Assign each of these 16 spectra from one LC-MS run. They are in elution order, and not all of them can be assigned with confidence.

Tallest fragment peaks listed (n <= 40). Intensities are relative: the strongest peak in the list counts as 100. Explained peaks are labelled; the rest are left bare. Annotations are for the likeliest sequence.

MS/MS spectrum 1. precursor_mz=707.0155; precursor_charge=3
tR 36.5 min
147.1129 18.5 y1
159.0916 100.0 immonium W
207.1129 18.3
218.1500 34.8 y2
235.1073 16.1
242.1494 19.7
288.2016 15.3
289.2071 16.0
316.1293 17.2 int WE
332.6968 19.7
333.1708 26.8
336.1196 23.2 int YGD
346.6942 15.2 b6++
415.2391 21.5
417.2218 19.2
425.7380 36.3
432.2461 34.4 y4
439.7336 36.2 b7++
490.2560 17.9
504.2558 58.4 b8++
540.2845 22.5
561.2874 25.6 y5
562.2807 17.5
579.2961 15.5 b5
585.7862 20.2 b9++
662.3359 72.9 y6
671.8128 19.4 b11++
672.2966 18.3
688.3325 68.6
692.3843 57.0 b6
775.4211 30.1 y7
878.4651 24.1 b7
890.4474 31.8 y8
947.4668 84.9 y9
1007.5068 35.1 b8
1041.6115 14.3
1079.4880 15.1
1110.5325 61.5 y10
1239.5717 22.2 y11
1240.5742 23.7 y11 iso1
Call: KQHANIWEYGDITEVDAK as its M+2 isotope [near certain]
PTMs: none
Calculated monoisotopic mass: 2116.0225 Da
Order not fixed by the main ion series: K1-N5, V15-D16

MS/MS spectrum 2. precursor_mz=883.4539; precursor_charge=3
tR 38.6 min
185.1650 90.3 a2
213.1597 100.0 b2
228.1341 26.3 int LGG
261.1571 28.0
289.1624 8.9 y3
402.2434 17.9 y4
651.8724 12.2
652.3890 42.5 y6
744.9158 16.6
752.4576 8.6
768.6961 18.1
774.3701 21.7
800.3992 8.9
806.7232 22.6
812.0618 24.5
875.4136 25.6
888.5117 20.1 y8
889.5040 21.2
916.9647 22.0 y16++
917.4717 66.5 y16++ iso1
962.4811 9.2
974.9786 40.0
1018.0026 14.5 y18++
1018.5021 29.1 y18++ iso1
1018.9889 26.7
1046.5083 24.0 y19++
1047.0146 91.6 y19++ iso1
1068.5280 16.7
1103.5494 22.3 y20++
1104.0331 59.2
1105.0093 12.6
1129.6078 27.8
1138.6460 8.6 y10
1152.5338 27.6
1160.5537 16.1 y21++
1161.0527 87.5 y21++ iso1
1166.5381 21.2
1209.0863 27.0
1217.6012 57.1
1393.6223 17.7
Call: LVINNGSDGC(+57.02)QSVYHLHVHILGGR as its M+3 isotope [likely] or LVINN(+0.98)GSDGC(+57.02)QSVYHLHVHILGGR as its M+2 isotope [long shot]

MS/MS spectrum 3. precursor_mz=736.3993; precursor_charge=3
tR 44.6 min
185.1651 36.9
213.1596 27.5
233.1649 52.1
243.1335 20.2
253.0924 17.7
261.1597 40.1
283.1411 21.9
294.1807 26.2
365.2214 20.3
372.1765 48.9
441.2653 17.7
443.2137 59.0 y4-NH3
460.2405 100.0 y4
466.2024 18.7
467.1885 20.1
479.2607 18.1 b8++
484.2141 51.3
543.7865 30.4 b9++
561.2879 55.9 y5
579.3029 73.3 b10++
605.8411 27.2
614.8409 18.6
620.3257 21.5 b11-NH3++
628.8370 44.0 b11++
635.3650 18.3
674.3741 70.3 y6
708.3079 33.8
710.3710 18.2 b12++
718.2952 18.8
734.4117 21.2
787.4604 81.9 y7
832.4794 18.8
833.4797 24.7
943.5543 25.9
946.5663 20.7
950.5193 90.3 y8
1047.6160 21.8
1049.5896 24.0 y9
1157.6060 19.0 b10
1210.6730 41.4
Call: KREPLTTMEAVYLITPSEK as its M+1 isotope [very likely]
PTMs: none
Calculated monoisotopic mass: 2205.1715 Da
Order not fixed by the main ion series: K1-M8, P16-K19

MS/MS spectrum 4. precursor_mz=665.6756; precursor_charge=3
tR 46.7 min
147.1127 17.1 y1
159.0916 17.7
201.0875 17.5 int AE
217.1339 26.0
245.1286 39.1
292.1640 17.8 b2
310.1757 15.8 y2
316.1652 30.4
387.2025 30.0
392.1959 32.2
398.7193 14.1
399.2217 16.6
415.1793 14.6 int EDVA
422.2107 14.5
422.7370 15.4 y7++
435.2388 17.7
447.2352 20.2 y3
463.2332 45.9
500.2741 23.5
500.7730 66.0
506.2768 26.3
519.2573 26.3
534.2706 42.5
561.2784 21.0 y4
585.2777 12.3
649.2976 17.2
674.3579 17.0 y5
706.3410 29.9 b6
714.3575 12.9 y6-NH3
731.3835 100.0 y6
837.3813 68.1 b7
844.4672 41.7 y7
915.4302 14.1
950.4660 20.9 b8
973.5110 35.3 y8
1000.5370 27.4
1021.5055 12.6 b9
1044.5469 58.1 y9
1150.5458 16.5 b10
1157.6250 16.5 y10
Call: YKEDVAMIAELGLNHYK as its M+1 isotope [near certain]
PTMs: none
Calculated monoisotopic mass: 1992.9979 Da
Order not fixed by the main ion series: Y1-K2, E3-A6

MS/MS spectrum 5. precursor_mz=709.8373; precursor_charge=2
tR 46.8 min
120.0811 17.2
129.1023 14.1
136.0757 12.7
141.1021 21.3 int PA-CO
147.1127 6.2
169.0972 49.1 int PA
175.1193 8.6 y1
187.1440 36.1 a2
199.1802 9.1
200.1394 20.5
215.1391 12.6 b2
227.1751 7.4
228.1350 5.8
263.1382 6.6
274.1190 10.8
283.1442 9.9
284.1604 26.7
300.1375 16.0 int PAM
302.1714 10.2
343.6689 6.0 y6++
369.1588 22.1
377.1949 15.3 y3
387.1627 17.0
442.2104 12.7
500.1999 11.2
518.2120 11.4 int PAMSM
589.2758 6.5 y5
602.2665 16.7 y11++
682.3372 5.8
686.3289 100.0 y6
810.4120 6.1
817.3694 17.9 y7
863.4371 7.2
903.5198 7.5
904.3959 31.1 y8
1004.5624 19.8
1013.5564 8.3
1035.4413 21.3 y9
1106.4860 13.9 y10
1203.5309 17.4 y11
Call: TLPAMSMPPDAMR as its M+1 isotope [near certain]
PTMs: none
Calculated monoisotopic mass: 1416.6564 Da
Order not fixed by the main ion series: T1-L2, P9-D10, A11-M12

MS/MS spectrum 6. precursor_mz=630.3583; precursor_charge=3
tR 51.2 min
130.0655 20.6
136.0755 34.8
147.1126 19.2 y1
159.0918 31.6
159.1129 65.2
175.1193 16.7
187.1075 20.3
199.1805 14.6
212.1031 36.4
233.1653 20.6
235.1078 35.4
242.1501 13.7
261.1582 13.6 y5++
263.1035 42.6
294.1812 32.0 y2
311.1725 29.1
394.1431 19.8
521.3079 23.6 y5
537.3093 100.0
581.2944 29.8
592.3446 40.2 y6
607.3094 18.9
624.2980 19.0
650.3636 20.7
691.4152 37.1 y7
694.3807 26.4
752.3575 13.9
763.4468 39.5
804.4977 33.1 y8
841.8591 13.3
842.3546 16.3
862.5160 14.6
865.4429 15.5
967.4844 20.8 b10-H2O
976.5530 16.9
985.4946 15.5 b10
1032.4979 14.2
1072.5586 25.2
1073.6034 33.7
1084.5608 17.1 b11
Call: KVQGGGLEESVLVAGVAFK as its M+1 isotope [very likely]
PTMs: none
Calculated monoisotopic mass: 1887.0466 Da
Order not fixed by the main ion series: K1-S10, G15-A17

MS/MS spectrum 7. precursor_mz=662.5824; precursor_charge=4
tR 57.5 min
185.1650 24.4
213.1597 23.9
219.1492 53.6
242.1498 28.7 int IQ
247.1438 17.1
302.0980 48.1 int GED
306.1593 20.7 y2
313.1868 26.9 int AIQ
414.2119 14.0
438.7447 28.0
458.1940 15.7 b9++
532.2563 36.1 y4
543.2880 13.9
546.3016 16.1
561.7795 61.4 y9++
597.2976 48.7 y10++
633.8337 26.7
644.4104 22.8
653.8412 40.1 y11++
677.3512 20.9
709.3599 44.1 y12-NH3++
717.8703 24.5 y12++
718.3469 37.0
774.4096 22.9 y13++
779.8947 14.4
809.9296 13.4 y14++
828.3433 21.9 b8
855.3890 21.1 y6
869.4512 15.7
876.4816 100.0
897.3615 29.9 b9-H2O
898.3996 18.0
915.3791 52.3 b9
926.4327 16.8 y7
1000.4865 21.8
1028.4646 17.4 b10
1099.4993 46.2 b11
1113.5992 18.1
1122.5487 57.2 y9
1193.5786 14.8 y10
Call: GDRPTGEDSIAIQLAPVAHWPEMR as its M+1 isotope [near certain]
PTMs: none
Calculated monoisotopic mass: 2645.3020 Da
Order not fixed by the main ion series: G1-D8, P16-V17, H19-W20, P21-E22, M23-R24

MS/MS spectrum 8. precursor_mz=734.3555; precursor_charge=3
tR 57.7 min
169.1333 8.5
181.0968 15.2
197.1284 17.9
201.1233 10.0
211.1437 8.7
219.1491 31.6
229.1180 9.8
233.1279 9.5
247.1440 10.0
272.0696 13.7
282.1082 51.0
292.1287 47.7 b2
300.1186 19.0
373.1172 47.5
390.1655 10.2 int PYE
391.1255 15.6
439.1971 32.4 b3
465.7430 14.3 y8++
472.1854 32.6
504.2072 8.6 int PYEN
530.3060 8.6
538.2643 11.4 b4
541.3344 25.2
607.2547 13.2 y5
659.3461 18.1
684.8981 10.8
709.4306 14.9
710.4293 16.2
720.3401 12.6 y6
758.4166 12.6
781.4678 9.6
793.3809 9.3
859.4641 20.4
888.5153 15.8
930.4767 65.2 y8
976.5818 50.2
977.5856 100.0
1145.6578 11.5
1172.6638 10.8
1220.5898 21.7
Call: YQFVPYENTQPLIEDSEK as its M+1 isotope [very likely]
PTMs: none
Calculated monoisotopic mass: 2199.0372 Da
Order not fixed by the main ion series: Y1-Q2, P5-Q10, P11-L12, E14-K18

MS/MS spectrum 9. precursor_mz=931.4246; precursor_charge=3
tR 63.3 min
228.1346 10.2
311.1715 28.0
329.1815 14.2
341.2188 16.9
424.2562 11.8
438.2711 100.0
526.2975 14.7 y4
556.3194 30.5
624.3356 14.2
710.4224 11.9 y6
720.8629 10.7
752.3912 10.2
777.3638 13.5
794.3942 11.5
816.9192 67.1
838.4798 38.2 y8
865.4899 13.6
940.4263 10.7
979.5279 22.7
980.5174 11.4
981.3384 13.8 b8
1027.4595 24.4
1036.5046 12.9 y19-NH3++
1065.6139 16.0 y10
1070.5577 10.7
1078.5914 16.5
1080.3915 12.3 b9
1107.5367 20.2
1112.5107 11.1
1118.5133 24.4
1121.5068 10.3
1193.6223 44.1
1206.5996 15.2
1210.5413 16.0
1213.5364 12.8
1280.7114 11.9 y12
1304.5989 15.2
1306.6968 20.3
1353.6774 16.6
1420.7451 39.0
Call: SPDNC(+57.02)EFMVEC(+57.02)AASQNLGAAIHELK as its M+1 isotope [very likely]
PTMs: carbamidomethylation on C5 and carbamidomethylation on C11
Calculated monoisotopic mass: 2790.2411 Da
Order not fixed by the main ion series: S1-M8, E10-A13, S14-Q15, N16-L17, G18-A19, A20-I21, H22-K25

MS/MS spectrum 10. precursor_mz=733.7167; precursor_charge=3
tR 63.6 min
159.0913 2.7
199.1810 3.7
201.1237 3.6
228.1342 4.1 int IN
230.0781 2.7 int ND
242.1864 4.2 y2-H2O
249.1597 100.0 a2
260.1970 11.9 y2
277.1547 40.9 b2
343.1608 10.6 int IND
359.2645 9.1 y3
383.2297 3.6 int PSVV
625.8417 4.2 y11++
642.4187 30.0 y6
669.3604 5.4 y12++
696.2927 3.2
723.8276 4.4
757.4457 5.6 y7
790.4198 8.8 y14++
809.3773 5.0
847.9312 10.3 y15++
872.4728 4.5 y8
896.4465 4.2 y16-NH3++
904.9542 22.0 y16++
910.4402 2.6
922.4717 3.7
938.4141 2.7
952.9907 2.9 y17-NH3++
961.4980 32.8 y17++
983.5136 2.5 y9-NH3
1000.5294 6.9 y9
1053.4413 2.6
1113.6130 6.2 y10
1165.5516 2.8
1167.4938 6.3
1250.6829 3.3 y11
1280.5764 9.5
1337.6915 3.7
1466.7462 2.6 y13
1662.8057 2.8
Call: YIINDIESHLQDDPSVVIK as its M+1 isotope [near certain]
PTMs: none
Calculated monoisotopic mass: 2197.1267 Da
Order not fixed by the main ion series: Y1-I2, P14-V16, I18-K19

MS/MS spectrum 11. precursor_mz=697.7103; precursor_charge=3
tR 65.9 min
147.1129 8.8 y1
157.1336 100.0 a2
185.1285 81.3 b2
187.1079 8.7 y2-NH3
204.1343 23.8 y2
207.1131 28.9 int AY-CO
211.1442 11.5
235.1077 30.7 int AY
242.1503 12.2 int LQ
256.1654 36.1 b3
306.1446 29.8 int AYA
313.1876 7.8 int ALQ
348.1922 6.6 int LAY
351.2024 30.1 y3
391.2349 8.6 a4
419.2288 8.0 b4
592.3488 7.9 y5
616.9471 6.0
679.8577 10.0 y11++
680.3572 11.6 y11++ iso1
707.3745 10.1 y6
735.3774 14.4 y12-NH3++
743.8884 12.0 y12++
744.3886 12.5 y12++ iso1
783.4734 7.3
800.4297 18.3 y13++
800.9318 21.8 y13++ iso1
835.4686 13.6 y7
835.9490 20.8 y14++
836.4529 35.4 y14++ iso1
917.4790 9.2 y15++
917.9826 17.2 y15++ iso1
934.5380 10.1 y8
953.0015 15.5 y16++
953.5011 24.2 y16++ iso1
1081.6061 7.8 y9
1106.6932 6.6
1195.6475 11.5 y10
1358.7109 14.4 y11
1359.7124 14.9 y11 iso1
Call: ALAYALQYNFVKDQIFGK as its M+2 isotope [near certain]
PTMs: none
Calculated monoisotopic mass: 2088.1044 Da
Order not fixed by the main ion series: A1-L2, Q14-I15

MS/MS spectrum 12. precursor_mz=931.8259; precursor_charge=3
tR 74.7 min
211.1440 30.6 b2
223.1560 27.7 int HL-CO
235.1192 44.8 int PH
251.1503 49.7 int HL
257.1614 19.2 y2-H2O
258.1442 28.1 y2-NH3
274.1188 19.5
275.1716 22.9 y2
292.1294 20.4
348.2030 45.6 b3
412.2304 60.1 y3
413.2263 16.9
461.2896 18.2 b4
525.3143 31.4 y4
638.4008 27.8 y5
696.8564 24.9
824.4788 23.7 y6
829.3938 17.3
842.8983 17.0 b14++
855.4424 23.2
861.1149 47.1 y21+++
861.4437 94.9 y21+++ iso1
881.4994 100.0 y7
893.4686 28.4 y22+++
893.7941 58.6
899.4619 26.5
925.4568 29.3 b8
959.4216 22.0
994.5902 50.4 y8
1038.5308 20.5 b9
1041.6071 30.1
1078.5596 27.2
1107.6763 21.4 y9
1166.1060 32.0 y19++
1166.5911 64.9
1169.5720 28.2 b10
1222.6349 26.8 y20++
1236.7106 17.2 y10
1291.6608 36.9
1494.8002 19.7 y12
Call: IPHLYEGDLMKEEELLGWLLHQK as its M+2 isotope [near certain]
PTMs: none
Calculated monoisotopic mass: 2790.4415 Da
Order not fixed by the main ion series: Y5-D8, Q22-K23

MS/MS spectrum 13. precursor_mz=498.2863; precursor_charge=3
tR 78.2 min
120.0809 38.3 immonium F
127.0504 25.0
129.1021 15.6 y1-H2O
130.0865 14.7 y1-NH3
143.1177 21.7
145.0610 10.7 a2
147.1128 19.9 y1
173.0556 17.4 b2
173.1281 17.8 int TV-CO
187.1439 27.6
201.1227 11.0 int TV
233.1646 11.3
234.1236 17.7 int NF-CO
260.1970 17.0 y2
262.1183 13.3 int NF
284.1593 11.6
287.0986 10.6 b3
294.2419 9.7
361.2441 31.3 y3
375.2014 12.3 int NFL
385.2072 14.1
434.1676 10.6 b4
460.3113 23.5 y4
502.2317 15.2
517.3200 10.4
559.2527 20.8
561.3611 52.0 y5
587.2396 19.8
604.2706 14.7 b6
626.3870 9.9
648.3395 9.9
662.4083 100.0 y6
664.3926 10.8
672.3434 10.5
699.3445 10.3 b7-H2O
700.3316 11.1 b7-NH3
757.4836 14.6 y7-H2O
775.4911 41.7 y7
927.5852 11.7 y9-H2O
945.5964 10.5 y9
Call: GDNFLGILTTVTIK as its M+1 isotope [near certain]
PTMs: none
Calculated monoisotopic mass: 1490.8344 Da
Order not fixed by the main ion series: G1-D2

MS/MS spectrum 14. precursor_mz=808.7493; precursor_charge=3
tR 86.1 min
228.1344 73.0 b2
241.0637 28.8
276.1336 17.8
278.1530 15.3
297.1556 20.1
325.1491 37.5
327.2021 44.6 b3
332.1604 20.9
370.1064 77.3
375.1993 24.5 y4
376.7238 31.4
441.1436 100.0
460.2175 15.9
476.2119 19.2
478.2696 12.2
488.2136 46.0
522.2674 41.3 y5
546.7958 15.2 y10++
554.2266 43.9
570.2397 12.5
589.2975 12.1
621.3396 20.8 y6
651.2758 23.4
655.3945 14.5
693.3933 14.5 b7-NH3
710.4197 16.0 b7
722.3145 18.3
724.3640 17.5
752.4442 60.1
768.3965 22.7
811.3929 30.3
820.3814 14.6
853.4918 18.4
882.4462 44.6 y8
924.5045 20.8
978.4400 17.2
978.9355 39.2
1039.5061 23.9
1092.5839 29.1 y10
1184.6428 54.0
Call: LNVLGNVYEVDN(+0.98)PLNFVFGGNK as its M+1 isotope [toss-up] or LNVLGNVYEVDNPLNFVFGGNK as its M+2 isotope [long shot]

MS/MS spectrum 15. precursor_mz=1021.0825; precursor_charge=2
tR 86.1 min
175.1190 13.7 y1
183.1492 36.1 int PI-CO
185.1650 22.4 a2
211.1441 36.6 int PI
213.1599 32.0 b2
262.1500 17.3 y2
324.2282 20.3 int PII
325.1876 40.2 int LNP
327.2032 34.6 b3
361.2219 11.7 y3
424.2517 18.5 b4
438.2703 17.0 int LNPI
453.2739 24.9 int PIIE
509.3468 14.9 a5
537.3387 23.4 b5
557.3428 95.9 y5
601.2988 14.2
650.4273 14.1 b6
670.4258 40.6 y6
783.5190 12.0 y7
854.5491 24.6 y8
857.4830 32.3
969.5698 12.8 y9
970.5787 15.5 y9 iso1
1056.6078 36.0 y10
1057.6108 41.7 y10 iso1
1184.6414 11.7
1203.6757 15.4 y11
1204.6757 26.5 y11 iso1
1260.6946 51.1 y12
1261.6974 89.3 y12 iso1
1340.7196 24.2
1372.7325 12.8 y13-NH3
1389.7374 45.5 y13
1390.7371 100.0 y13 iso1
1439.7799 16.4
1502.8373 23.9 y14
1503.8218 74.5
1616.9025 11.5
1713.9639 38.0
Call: VLNPIIEGFSDAILPVVSR as its M+2 isotope [near certain]
PTMs: none
Calculated monoisotopic mass: 2038.1463 Da
Order not fixed by the main ion series: V1-L2, P15-V16

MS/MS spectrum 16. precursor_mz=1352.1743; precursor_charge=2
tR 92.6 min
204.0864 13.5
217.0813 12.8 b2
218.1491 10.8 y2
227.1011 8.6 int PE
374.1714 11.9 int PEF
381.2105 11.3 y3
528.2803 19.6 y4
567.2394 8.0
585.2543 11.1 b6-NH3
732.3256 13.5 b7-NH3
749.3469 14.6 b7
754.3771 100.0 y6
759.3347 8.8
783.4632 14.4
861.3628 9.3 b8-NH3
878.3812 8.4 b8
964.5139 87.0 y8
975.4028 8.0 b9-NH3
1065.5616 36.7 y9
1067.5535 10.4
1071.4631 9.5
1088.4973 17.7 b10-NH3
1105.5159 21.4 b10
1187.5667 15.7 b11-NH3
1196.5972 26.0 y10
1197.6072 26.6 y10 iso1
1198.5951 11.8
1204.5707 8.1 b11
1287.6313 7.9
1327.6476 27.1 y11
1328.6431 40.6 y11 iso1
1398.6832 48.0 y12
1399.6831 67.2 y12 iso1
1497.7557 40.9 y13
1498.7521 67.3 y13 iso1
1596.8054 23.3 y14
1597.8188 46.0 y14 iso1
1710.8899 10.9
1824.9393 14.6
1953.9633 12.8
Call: SELTGNFENLVVAMMTPLPEFYAK as its M+2 isotope [very likely]
PTMs: none
Calculated monoisotopic mass: 2700.3179 Da
Order not fixed by the main ion series: S1-E2, L3-F7, N9-L10, P17-L18, P19-E20, A23-K24

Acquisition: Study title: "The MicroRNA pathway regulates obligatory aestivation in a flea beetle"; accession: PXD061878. Sample source (organism): Psylliodes chrysocephalus. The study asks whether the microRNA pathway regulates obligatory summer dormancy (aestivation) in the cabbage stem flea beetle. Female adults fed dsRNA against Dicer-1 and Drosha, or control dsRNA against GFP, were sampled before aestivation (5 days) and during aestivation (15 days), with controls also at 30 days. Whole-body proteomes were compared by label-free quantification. Sample conditions: material: whole body, adult females (pool of 4). Digestion protease: trypsin. The measurements used Q Exactive as the mass spectrometer and HCD for fragmentation.